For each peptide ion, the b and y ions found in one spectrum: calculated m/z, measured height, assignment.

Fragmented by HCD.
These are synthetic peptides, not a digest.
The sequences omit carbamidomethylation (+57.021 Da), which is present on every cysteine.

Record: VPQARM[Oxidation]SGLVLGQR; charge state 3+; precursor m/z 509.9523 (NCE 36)
• 175.119[214] (y1)
• 197.128[79] (b2)
• 237.145[36] (y4^2+)
• 286.679[15] (y5^2+)
• 303.178[44] (y2)
• 360.199[626] (y3)
• 422.211[18] (b8^2+)
• 473.283[999] (y4)
• 478.753[88] (b9^2+)
• 566.816[37] (y10^2+)
• 572.352[525] (y5)
• 602.335[344] (y11^2+)
• 613.340[36] (b12^2+)
• 666.364[462] (y12^2+)
• 685.436[87] (y6)
• 714.891[326] (y13^2+)
• 742.457[91] (y7)
• 829.489[88] (y8)
• 843.414[43] (b8)
• 956.498[114] (b9)

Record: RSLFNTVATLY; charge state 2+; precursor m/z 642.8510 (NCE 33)
• 182.081[367] (y1)
• 295.165[393] (y2)
• 309.672[32] (b5^2+)
• 357.224[54] (b3)
• 360.195[366] (b6^2+)
• 396.213[30] (y3)
• 409.730[292] (b7^2+)
• 445.248[138] (b8^2+)
• 467.250[17] (y4)
• 495.772[152] (b9^2+)
• 504.293[104] (b4)
• 618.336[217] (b5)
• 719.383[999] (b6)
• 818.452[579] (b7)
• 889.489[659] (b8)
• 990.537[862] (b9)
• 1103.621[164] (b10)

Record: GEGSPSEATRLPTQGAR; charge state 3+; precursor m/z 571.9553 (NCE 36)
• 175.119[81] (y1)
• 187.071[266] (b2)
• 244.093[68] (b3)
• 246.156[5] (y2)
• 303.178[17] (y3)
• 315.172[7] (y6^2+)
• 331.125[32] (b4)
• 431.236[11] (y4)
• 449.764[11] (y8^2+)
• 500.288[43] (y9^2+)
• 532.284[20] (y5)
• 535.807[178] (y10^2+)
• 600.328[154] (y11^2+)
• 629.337[129] (y6)
• 642.315[20] (b13^2+)
• 643.844[422] (y12^2+)
• 692.371[999] (y13^2+)
• 735.887[81] (y14^2+)
• 742.421[79] (y7)
• 764.397[606] (y15^2+)

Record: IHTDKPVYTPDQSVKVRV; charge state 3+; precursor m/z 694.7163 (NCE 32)
• 251.150[751] (b2)
• 274.187[67] (y2)
• 344.229[50] (y6^2+)
• 352.198[119] (b3)
• 373.256[65] (y3)
• 408.259[108] (y7^2+)
• 465.772[63] (y8^2+)
• 467.225[85] (b4)
• 477.756[34] (b8^2+)
• 501.351[171] (y4)
• 514.298[678] (y9^2+)
• 528.280[47] (b9^2+)
• 564.822[147] (y10^2+)
• 595.320[112] (b5)
• 600.419[119] (y5)
• 634.320[34] (b11^2+)
• 646.354[57] (y11^2+)
• 687.451[219] (y6)
• 698.349[19] (b12^2+)
• 744.414[252] (y13^2+)
• 791.441[58] (b7)
• 808.462[93] (y14^2+)
• 815.510[288] (y7)
• 865.975[62] (y15^2+)
• 916.499[248] (y16^2+)
• 930.537[156] (y8)
• 954.504[63] (b8)
• 1027.589[999] (y9)
• 1055.552[132] (b9)
• 1128.637[181] (y10)
• 1267.632[26] (b11)
• 1291.700[133] (y11)
• 1487.822[84] (y13)